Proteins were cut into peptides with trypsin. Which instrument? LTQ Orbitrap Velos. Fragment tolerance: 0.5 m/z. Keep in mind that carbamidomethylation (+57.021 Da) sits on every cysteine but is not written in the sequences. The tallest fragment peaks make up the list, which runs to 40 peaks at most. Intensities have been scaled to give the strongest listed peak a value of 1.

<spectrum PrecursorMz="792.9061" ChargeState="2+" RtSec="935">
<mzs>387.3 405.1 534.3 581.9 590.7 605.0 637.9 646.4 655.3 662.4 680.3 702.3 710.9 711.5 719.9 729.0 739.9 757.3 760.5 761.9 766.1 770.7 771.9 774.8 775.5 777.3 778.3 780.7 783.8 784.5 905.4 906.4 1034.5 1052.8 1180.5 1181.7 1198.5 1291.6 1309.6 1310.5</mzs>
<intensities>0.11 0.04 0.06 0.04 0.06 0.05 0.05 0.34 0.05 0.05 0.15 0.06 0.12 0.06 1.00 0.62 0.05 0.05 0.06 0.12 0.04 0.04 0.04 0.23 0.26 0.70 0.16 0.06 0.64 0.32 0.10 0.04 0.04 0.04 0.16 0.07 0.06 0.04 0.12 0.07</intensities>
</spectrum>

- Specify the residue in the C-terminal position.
  K = lysine.

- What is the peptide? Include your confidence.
  RTEFAGDKFKEEK (high, 99%)

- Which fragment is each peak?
  - b(3), 387.3
- y(3), 405.1
- b(4), 534.3
- b(11)-H2O++, 646.4
- y(5), 680.3
- b(12)-H2O++, 710.9
- b(12)++, 719.9
- b(7)-NH3, 760.5
- b(7), 777.3
- b(7) M+1, 778.3
- precursor-H2O++, 783.8
- b(8), 905.4
- b(10), 1180.5
- y(10), 1198.5
- b(11)-H2O, 1291.6
- b(11), 1309.6

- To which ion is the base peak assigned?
  Peak at m/z 719.9, assigned b(12)++: the first 12 residues (RTEFAGDKFKEE), charge 2+.

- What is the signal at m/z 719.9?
  What appears at m/z 719.9 is b(12)++, namely the first 12 residues (RTEFAGDKFKEE), charge 2+.